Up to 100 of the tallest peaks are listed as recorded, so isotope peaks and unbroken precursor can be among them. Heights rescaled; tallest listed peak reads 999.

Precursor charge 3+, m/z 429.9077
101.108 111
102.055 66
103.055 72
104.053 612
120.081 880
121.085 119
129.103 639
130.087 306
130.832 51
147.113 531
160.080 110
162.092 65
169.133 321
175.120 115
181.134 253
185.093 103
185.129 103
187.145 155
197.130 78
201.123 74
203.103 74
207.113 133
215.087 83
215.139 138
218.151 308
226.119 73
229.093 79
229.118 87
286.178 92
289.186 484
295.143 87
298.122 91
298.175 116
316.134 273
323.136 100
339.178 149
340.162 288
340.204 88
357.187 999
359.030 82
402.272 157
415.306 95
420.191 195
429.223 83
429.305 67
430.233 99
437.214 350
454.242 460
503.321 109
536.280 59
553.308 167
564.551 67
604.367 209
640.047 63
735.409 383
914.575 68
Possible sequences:
1. KNNPVMTTIAAK - 99%
Calculated monoisotopic mass: 1286.7017 Da | Precursor error: -0.3 ppm | Share of listed intensity explained: 68% | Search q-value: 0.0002 | Neutral mass: 1286.701 Da | Order not shown by the fragments: K1-N3
Fragment annotation: 357.187 [b3] | 129.103 [y1-18] | 104.053 [immonium M] | 147.113 [y1] | 289.186 [y3] | 454.242 [b4] | 735.409 [y7] | 437.214 [b4-17] | 169.133 [int(PV-28)] | 218.151 [y2] | 130.087 [y1-17] | 340.162 [b3-17] | 604.367 [y6] | 553.308 [b5] | 402.272 [y4] | 187.145 [int(TI-28)] | 339.178 [b3-18] | 215.139 [int(TI)] | 101.108 [a1] | 503.321 [y5] | 185.129 [int(IA)] | 185.093 [int(TT-18)] | 286.178 [int(TIA)] | 229.093 [int(NN)] | 197.130 [int(PV)] | 203.103 [int(TT)] | 201.123 [y2-17] | 226.119 [b2-17] | 536.280 [b5-17]

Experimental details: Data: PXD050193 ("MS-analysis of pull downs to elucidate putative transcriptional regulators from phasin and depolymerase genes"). Origin (species): Cupriavidus necator H16. Sample conditions: strain: Re2058/pCB113 (derived from H16); material: promoter pull-down eluate from crude protein extract; medium: mineral salts medium with canola oil and urea; treatment: promoter DNA pull-down. The protease used was trypsin. Acquisition was done on Q Exactive HF. Fragment m/z values are singly charged equivalents where a charge could be assigned, and as recorded otherwise.